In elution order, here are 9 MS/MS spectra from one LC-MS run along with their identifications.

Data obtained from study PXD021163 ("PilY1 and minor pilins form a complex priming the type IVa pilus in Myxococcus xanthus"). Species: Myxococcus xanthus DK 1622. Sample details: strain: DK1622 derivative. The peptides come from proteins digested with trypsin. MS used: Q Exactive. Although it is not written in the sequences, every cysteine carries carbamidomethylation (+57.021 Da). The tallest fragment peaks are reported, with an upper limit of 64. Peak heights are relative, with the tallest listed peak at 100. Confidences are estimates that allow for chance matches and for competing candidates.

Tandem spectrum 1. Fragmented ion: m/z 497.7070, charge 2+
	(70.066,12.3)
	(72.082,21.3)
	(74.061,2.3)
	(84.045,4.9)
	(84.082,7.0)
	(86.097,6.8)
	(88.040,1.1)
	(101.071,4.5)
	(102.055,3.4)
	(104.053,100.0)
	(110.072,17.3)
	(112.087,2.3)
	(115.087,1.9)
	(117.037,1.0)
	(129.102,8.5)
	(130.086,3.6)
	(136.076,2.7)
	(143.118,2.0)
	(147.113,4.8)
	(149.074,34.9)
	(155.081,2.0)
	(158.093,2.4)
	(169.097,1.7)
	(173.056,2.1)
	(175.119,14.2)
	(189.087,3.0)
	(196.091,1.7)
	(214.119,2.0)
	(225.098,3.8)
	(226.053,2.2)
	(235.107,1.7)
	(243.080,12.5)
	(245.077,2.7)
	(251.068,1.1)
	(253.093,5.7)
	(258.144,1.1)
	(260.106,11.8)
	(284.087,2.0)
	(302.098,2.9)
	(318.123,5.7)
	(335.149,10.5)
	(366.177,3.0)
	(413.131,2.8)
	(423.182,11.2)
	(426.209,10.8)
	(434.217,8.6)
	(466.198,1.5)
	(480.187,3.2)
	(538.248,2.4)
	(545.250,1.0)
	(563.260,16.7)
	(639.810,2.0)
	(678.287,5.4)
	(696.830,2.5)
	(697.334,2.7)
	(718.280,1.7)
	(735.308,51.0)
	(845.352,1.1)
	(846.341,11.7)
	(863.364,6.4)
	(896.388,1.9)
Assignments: 175.119 -> y1 +R, 335.149 -> y2 +C, 434.217 -> y3 +V, 563.260 -> y4 +E, 678.287 -> y5 +D, 735.308 -> y6 +G, 863.364 -> y7 +Q, 260.106 -> b2 +MQ, 158.093 -> y1-17, 318.123 -> y2-17, 545.250 -> y4-18, 718.280 -> y6-17, 845.352 -> y7-18, 846.341 -> y7-17, 423.182 -> y7-18^2, 243.080 -> b2-17, 173.056 -> GD internal, 245.077 -> DE internal, 284.087 -> GDE-18 internal, 302.098 -> GDE internal, 72.082 -> imm(V), 84.045 -> imm(E-18), 88.040 -> imm(D), 101.071 -> imm(Q), 102.055 -> imm(E), 104.053 -> imm(M), 112.087 -> imm(R-17)
Assignment: MQGDEVCR [0.99]
Calculated monoisotopic mass: 993.4008 Da

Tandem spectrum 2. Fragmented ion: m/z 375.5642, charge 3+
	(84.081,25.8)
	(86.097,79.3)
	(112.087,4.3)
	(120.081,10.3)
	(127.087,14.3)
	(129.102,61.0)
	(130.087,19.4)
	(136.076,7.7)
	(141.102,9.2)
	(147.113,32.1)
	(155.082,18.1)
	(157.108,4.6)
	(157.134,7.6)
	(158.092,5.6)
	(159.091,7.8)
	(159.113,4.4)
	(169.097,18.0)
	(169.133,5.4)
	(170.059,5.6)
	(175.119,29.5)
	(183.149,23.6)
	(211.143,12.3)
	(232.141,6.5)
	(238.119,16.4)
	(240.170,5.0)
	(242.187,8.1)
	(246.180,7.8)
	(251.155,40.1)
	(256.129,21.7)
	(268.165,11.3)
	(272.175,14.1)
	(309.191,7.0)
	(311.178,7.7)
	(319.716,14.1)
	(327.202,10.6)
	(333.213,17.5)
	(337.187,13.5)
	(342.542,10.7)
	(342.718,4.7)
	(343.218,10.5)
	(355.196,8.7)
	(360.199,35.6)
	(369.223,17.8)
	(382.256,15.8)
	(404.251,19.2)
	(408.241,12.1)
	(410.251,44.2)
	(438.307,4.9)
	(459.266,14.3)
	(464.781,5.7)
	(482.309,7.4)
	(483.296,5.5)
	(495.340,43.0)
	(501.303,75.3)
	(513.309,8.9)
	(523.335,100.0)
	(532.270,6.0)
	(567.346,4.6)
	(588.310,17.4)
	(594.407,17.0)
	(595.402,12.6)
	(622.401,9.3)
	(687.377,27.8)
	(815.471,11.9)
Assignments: 175.119 -> y1 +R, 232.141 -> y2 +G, 360.199 -> y4 +GA, 459.266 -> y5 +V, 588.310 -> y6 +E, 687.377 -> y7 +V, 815.471 -> y8 +K, 408.241 -> y8^2, 464.781 -> y9^2 +L, 513.309 -> y10^2 +P, 342.542 -> y10^3, 438.307 -> b4, 157.108 -> y1-18, 158.092 -> y1-17, 211.143 -> b4-17^2, 169.133 -> a2, 567.346 -> PLKVE internal, 84.081 -> imm(K-17), 86.097 -> imm(L/I), 112.087 -> imm(R-17)
Assignment: VPLKVEVGAGR [0.99]
Calculated monoisotopic mass: 1123.6713 Da

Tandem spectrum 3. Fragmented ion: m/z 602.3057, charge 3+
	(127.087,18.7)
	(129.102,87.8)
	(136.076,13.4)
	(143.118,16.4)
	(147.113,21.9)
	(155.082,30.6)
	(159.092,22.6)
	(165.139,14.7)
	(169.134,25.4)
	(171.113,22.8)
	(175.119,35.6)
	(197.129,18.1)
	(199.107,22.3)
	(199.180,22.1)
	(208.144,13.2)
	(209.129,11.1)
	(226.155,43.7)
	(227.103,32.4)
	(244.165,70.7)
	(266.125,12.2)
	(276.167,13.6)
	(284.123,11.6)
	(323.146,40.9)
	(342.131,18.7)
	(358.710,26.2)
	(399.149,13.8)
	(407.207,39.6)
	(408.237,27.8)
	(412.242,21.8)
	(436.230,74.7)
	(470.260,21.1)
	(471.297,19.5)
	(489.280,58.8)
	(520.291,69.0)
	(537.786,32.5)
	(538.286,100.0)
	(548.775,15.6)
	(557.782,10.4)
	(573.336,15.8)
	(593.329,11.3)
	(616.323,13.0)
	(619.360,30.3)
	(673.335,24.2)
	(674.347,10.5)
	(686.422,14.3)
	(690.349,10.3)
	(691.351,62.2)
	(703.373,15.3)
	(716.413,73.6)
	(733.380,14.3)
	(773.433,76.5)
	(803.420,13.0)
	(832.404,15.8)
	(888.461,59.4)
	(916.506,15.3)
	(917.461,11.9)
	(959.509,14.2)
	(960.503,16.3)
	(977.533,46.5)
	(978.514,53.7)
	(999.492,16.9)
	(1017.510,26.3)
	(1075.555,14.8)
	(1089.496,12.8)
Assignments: 175.119 -> y1 +R, 276.167 -> y2 +T, 407.207 -> y3 +M, 520.291 -> y4 +L, 619.360 -> y5 +V, 716.413 -> y6 +P, 358.710 -> y6^2, 773.433 -> y7 +G, 888.461 -> y8 +D, 1017.510 -> y9 +E, 557.782 -> y10^2 +P, 266.125 -> b3 +GAH, 323.146 -> b4 +G, 436.230 -> b5 +L, 691.351 -> b8 +PTG, 1089.496 -> b12, 999.492 -> y9-18, 548.775 -> y10-18^2, 616.323 -> b7-18, 673.335 -> b8-18, 408.237 -> a5, 127.087 -> GP-28 internal, 143.118 -> GL-28 internal, 155.082 -> GP internal, 169.134 -> PV-28 internal, 171.113 -> GL internal, 197.129 -> PV internal, 199.107 -> PT internal, 227.103 -> PE internal, 284.123 -> GPE internal, 342.131 -> PED internal, 399.149 -> GPED internal
Assignment: GAHGLPTGPEDGPVLMTR [0.99]
Calculated monoisotopic mass: 1803.8938 Da

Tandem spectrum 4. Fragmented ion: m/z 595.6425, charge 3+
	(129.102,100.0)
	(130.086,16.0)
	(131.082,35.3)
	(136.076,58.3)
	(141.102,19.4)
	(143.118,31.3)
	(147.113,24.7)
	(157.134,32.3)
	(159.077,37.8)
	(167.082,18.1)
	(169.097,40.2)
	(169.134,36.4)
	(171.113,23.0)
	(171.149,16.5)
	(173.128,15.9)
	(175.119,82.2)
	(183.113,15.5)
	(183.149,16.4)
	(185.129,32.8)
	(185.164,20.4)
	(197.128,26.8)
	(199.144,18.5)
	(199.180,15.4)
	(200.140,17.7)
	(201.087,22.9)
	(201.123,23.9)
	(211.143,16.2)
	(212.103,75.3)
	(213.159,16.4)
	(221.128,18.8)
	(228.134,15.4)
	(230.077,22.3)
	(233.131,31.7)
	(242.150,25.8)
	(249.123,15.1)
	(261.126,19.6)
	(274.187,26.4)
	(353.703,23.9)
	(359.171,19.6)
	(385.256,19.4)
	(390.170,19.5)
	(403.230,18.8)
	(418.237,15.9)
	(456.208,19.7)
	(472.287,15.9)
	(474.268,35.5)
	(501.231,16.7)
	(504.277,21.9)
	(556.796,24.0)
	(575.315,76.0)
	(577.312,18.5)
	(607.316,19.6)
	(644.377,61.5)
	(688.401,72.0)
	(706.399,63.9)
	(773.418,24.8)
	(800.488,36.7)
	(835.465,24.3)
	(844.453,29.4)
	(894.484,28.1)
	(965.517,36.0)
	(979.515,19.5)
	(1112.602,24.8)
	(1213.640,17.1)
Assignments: 175.119 -> y1 +R, 385.256 -> y3 +PL, 472.287 -> y4 +S, 706.399 -> y6 +PH, 353.703 -> y6^2, 894.484 -> y8 +ST, 965.517 -> y9 +A, 556.796 -> y10^2 +F, 1213.640 -> y11 +T, 607.316 -> y11^2, 228.134 -> y4-17^2, 359.171 -> PNF internal
Assignment: GGVPNFTFASTPHSPLR [0.99]
Calculated monoisotopic mass: 1783.9006 Da
Another precursor seems to contribute: SADNLIASLER (2+), giving 159.077 -> b2, 501.231 -> b5, 504.277 -> y4, 575.315 -> y5, 688.401 -> y6

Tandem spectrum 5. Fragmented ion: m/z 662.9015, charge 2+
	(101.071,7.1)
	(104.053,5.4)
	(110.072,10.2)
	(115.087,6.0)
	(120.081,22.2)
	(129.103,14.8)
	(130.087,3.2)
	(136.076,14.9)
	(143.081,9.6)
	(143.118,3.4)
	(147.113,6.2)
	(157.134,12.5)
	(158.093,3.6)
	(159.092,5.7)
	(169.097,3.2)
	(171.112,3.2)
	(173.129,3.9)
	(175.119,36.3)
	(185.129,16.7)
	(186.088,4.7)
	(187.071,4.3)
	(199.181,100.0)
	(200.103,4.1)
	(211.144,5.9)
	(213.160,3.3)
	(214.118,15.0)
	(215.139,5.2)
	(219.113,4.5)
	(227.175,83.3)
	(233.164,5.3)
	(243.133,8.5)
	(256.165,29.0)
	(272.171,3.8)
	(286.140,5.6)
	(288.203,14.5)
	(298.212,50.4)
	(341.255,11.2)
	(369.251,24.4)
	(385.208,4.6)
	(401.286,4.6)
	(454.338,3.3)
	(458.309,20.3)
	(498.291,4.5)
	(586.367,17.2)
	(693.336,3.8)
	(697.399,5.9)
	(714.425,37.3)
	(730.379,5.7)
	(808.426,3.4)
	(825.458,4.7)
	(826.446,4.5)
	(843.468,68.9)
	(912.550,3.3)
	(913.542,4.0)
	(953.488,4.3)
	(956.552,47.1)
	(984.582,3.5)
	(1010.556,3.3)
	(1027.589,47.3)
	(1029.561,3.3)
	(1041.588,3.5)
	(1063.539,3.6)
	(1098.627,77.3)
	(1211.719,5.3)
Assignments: 175.119 -> y1 +R, 288.203 -> y2 +L, 401.286 -> y3 +L, 458.309 -> y4 +G, 586.367 -> y5 +Q, 714.425 -> y6 +Q, 843.468 -> y7 +E, 956.552 -> y8 +L, 1027.589 -> y9 +A, 1098.627 -> y10 +A, 1211.719 -> y11 +L, 227.175 -> b2 +LL, 298.212 -> b3 +A, 369.251 -> b4 +A, 158.093 -> y1-17, 697.399 -> y6-17, 825.458 -> y7-18, 826.446 -> y7-17, 1010.556 -> y9-17, 199.181 -> a2, 341.255 -> a4, 115.087 -> AA-28 internal, 143.081 -> AA internal, 143.118 -> GL-28 internal, 157.134 -> LA-28 internal, 171.112 -> GL internal, 185.129 -> LA internal, 186.088 -> QG internal, 215.139 -> LE-28 internal, 243.133 -> LE internal, 256.165 -> LAA internal, 385.208 -> AALE internal, 101.071 -> imm(Q)
Assignment: LLAALEQQGLLR [0.99]
Calculated monoisotopic mass: 1323.7874 Da

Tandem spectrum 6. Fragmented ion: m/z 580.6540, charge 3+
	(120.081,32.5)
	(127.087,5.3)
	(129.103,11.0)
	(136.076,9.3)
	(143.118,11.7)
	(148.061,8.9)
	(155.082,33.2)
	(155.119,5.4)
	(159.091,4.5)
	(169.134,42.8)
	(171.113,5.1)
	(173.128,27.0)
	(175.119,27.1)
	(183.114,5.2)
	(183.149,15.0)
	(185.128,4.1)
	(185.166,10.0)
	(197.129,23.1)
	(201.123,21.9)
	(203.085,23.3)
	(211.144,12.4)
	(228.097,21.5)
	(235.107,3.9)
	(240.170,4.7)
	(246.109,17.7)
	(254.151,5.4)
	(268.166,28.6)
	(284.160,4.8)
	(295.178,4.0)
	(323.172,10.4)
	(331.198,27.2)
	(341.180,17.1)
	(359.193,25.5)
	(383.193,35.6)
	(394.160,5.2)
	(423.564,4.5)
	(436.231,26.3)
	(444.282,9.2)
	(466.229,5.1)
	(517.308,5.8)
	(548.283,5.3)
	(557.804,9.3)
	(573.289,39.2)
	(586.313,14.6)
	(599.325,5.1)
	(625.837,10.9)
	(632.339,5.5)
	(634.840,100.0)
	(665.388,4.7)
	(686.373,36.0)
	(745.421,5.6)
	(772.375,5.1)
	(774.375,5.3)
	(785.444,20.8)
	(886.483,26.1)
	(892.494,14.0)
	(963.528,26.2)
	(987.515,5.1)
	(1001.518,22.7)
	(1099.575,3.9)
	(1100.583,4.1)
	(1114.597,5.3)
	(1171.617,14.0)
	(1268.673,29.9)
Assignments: 175.119 -> y1 +R, 436.231 -> y4 +GGF, 573.289 -> y5 +H, 686.373 -> y6 +L, 785.444 -> y7 +V, 886.483 -> y8 +T, 1001.518 -> y9 +D, 1114.597 -> y10 +L, 557.804 -> y10^2, 1171.617 -> y11 +G, 586.313 -> y11^2, 1268.673 -> y12 +P, 634.840 -> y12^2, 201.123 -> b2 +IS, 359.193 -> b4 +TG, 625.837 -> y12-18^2, 183.114 -> b2-18, 284.160 -> b3-18, 341.180 -> b4-18, 173.128 -> a2, 331.198 -> a4, 127.087 -> PG-28 internal, 143.118 -> GI-28 internal, 155.082 -> PG internal, 171.113 -> GI internal, 183.149 -> IP-28 internal, 211.144 -> IP internal, 228.097 -> STG-18 internal, 246.109 -> STG internal, 268.166 -> GIP internal, 383.193 -> PGLD internal, 120.081 -> imm(F)
Assignment: ISTGIPGLDTVLHGGFR [0.99]
Calculated monoisotopic mass: 1738.9366 Da

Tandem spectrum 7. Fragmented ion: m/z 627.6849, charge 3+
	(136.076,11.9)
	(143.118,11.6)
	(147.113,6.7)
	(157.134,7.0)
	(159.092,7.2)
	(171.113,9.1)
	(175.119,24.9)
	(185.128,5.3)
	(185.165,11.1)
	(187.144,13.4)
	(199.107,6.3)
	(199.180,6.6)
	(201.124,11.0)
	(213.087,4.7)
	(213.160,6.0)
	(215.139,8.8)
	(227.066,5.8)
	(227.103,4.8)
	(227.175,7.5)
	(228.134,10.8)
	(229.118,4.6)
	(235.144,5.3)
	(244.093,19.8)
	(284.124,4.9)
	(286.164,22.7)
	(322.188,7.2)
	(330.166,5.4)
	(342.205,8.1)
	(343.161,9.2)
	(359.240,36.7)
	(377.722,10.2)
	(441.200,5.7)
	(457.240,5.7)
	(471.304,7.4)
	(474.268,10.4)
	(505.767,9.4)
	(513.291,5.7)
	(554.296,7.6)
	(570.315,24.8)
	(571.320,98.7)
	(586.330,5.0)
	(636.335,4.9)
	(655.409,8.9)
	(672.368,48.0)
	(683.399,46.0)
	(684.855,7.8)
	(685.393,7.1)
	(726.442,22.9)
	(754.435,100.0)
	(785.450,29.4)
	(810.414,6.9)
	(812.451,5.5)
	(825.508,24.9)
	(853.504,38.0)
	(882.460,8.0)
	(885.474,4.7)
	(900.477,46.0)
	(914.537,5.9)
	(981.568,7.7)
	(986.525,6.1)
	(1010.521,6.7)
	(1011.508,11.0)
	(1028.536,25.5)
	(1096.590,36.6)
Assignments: 175.119 -> y1 +R, 359.240 -> y3 +LA, 474.268 -> y4 +D, 571.320 -> y5 +P, 286.164 -> y5^2, 672.368 -> y6 +T, 785.450 -> y7 +L, 900.477 -> y8 +D, 1028.536 -> y9 +Q, 513.291 -> b4, 570.315 -> b5 +G, 683.399 -> b6 +L, 342.205 -> b6^2, 754.435 -> b7 +A, 377.722 -> b7^2, 853.504 -> b8 +V, 981.568 -> b9 +Q, 1096.590 -> b10 +D, 457.240 -> y4-17, 554.296 -> y5-17, 882.460 -> y8-18, 1010.521 -> y9-18, 1011.508 -> y9-17, 505.767 -> y9-18^2, 726.442 -> a7, 825.508 -> a8, 143.118 -> LG-28 internal, 157.134 -> LA-28 internal, 171.113 -> LG internal, 185.128 -> LA internal, 187.144 -> LT-28 internal, 199.107 -> TP internal, 201.124 -> DL-28 internal, 213.087 -> PD internal, 215.139 -> LT internal, 228.134 -> VQ internal, 229.118 -> DL internal, 244.093 -> QD internal, 330.166 -> DLT internal, 343.161 -> VQD internal, 159.092 -> imm(W)
Assignment: RGWLGLAVQDLTPDLAR [0.99]
Calculated monoisotopic mass: 1880.0268 Da

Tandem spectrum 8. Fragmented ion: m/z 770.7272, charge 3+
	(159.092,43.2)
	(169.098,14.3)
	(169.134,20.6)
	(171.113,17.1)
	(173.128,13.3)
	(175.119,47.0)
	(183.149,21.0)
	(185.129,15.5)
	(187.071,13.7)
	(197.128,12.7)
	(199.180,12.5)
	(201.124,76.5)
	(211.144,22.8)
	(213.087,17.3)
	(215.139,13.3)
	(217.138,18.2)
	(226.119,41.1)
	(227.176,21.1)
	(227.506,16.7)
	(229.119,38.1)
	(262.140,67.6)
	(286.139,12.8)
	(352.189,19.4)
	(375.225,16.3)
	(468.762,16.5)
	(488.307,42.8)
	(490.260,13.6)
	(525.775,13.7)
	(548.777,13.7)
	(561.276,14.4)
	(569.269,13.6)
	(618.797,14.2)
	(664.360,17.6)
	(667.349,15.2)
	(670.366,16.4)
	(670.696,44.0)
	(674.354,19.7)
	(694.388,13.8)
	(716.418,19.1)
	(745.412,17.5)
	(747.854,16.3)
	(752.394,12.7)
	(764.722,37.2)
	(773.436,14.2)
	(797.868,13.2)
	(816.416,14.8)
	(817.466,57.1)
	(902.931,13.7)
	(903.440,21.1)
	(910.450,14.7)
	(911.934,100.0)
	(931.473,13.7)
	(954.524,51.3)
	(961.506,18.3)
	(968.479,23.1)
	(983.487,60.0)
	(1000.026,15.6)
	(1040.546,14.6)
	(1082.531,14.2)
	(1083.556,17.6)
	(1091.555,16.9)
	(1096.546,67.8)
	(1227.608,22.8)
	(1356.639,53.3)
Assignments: 262.140 -> y2 +DK, 375.225 -> y3 +L, 488.307 -> y4 +L, 716.418 -> y6 +LD, 817.466 -> y7 +T, 954.524 -> y8 +H, 1083.556 -> y9 +E, 664.360 -> y11^2 +LM, 670.366 -> y17^3, 187.071 -> b2 +EG, 983.487 -> b9, 1096.546 -> b10 +L, 548.777 -> b10^2, 1227.608 -> b11 +M, 1356.639 -> b12 +E, 797.868 -> b14^2 +HT, 911.934 -> b16^2 +LD, 968.479 -> b17^2 +L, 1082.531 -> b19^2 +LD, 468.762 -> y8-18^2, 902.931 -> b16-18^2, 764.722 -> precursor-18^3, 169.134 -> PV-28 internal, 197.128 -> PV internal, 199.180 -> LL-28 internal, 201.124 -> DL-28 internal, 215.139 -> TL internal, 227.176 -> LL internal, 229.119 -> DL internal, 286.139 -> GDL internal, 903.440 -> b16-18^2 M+1
Assignment: EGDLRPVSELMEHTLDLLDK [0.99]
Calculated monoisotopic mass: 2309.1573 Da

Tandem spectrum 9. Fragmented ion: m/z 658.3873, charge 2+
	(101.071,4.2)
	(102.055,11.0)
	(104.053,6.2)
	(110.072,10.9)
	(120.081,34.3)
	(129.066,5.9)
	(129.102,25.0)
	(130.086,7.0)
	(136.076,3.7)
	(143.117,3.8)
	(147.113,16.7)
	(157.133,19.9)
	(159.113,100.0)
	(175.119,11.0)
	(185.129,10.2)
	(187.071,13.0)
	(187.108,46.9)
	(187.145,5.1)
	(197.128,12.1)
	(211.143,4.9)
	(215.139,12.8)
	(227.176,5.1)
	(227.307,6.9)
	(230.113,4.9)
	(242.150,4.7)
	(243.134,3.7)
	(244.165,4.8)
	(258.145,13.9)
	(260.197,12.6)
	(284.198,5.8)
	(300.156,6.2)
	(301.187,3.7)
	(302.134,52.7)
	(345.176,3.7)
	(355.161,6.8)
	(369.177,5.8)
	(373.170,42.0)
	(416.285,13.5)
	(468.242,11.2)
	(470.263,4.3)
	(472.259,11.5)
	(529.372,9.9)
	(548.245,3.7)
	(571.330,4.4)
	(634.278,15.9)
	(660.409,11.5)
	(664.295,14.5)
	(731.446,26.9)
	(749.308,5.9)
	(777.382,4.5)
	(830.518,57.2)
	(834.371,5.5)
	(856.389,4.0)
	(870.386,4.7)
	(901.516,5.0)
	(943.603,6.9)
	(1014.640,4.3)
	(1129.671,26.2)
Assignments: 147.113 -> y1 +K, 260.197 -> y2 +L, 416.285 -> y4 +GV, 529.372 -> y5 +L, 660.409 -> y6 +M, 731.446 -> y7 +A, 830.518 -> y8 +V, 943.603 -> y9 +I, 1014.640 -> y10 +A, 1129.671 -> y11 +D, 187.108 -> b2 +SV, 302.134 -> b3 +D, 373.170 -> b4 +A, 129.102 -> y1-18, 130.086 -> y1-17, 355.161 -> b4-18, 468.242 -> b5-18, 159.113 -> a2, 345.176 -> a4, 157.133 -> AI-28 internal, 185.129 -> AI internal, 187.071 -> DA internal, 284.198 -> AIV internal, 300.156 -> DAI internal, 104.053 -> imm(M)
Assignment: SVDAIVAMLGVLK [0.99]
Calculated monoisotopic mass: 1314.7581 Da